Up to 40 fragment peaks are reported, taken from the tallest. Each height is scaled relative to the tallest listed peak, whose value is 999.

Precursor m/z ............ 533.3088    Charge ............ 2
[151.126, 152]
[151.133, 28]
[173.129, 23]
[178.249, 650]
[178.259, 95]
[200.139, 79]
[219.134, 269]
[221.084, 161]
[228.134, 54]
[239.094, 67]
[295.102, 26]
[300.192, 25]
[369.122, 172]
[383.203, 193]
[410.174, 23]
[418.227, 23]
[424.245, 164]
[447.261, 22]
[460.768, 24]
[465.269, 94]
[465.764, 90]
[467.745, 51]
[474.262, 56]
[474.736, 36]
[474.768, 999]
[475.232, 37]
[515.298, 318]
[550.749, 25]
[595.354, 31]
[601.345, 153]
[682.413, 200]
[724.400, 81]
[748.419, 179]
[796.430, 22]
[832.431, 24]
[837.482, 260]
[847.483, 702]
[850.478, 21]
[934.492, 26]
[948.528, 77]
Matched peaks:
mz,ion
219.134,y(2)
465.269,y(4)
796.430,y(7)
601.345,b(5)
748.419,b(6)
847.483,b(7)
424.245,b(7)(2+)
948.528,b(8)
474.768,b(8)(2+)
300.192,y(3)-H2O
447.261,y(4)-H2O
465.764,b(8)-H2O(2+)
Proposed sequence: RIPAYFVTV (0.99)
Chemical formula: C52H80N12O12
Calculated mass: 1064.6019 Da
Backbone bonds with an ion: 5 of 8
Protein match: Valine--tRNA ligase (VARS1, P26640)
Organism: Homo sapiens
Likely co-fragmented peptide: NIIELVHQV (2+), giving b(2) 228.134, y(3) 383.203, y(5) 595.354, b(6) 682.413, y(6) 724.400, y(7) 837.482

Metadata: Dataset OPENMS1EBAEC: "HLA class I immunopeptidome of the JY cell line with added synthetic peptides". The specimen is from Homo sapiens. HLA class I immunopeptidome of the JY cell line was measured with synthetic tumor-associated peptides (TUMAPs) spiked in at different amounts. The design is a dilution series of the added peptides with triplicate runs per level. Sample details: strain: JY cell line. Enzyme field: none; sample not digested. Fragmentation by CID.